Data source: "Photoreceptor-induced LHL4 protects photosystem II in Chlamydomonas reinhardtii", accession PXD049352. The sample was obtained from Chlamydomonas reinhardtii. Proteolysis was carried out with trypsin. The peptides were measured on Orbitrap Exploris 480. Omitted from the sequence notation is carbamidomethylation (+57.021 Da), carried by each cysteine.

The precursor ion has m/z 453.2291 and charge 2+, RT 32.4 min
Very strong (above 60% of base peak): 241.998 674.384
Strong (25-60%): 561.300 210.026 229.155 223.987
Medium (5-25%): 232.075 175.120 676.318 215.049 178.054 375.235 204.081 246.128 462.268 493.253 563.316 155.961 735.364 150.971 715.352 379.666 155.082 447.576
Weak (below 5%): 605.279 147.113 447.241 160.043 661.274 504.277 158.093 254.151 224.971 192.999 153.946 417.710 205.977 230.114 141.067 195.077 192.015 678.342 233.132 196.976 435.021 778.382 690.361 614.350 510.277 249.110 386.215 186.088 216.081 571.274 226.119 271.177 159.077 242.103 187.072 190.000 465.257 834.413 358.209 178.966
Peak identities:
mz,ion
158.093,y1-NH3
175.120,y1
204.081,a2
232.075,b2
271.177,y2-NH3
358.209,y3-NH3
375.235,y3
417.710,y7 2+
504.277,y4
561.300,y5
674.384,y6
834.413,y7
Plausible peptides:
1. ACLGESLR [confident]
PTMs: only the fixed ones; Theoretical neutral mass: 904.4437 Da; Error: -0.0 ppm; Intensity explained: 32%; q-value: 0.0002; Stretches of unproven order: S6-L7